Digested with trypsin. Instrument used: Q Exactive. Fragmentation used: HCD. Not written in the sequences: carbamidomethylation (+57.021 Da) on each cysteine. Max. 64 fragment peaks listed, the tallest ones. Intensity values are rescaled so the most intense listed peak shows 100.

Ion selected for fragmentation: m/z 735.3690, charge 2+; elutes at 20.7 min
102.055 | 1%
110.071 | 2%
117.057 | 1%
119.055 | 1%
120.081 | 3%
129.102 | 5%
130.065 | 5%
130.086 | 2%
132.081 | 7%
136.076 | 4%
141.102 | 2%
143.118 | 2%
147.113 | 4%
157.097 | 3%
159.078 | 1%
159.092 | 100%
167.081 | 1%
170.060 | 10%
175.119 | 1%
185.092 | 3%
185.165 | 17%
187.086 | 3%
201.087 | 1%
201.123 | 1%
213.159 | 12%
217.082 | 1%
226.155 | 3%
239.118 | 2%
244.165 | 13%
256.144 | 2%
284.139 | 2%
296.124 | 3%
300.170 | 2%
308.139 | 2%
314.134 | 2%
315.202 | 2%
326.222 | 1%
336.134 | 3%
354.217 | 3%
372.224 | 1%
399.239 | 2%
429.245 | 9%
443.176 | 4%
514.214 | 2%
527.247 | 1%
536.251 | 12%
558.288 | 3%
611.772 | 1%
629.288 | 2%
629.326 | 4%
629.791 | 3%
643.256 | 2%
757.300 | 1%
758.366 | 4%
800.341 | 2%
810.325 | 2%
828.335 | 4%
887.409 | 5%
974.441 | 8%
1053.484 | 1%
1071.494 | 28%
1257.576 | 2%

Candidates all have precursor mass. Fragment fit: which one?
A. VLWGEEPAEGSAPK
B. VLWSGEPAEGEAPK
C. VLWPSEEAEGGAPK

C = VLWPSEEAEGGAPK. Matched b and y fragment ions: 9 for A, 9 for B and 16 for C.

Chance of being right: 99%
Ions assigned:
- 102.055: immonium E
- 129.102: y1-H2O
- 130.086: y1-NH3
- 147.113: y1
- 157.097: int(PS-CO)
- 159.092: immonium W
- 167.081: int(PS-H2O)
- 185.092: int(PS)
- 185.165: a2
- 201.087: int(EA)
- 213.159: b2
- 217.082: int(SE)
- 226.155: y2-H2O
- 244.165: y2
- 256.144: int(WP-CO)
- 284.139: int(WP)
- 296.124: int(PSE-H2O)
- 300.170: int(LW)
- 314.134: int(PSE)
- 315.202: y3
- 372.224: y4
- 399.239: b3
- 429.245: y5
- 443.176: int(PSEE)
- 514.214: int(PSEEA)
- 527.247: y11-H2O²⁺
- 536.251: y11²⁺
- 558.288: y6
- 629.288: y12²⁺
- 629.326: y7
- 629.791: y12²⁺ 13C
- 643.256: int(PSEEAE)
- 758.366: y8
- 887.409: y9
- 974.441: y10
- 1053.484: y11-H2O
- 1071.494: y11
- 1257.576: y12